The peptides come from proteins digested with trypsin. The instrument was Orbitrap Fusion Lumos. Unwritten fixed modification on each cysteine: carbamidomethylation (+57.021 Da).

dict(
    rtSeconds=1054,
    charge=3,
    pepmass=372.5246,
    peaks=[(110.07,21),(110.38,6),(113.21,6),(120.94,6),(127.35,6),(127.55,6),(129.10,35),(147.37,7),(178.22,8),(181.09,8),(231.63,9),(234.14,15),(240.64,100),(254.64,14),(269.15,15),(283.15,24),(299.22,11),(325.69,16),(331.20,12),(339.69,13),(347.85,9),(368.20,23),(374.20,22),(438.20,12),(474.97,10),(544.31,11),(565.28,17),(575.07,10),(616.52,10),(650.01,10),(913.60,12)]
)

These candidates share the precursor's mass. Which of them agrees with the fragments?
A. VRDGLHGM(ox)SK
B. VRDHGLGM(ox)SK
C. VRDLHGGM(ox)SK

It's B: VRDHGLGM(ox)SK. Count the b and y ions that match: 4 for A, 7 for B and 4 for C.

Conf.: high, 99%
Peaks accounted for: 110.07 (immonium H) | 129.10 (y1-H2O) | 234.14 (y2) | 254.64 (b4^2) | 283.15 (b5^2) | 339.69 (b6^2) | 368.20 (b7^2) | 374.20 (y4-CH4SO) | 438.20 (y4) | 544.31 (y6-CH4SO) | 565.28 (b5)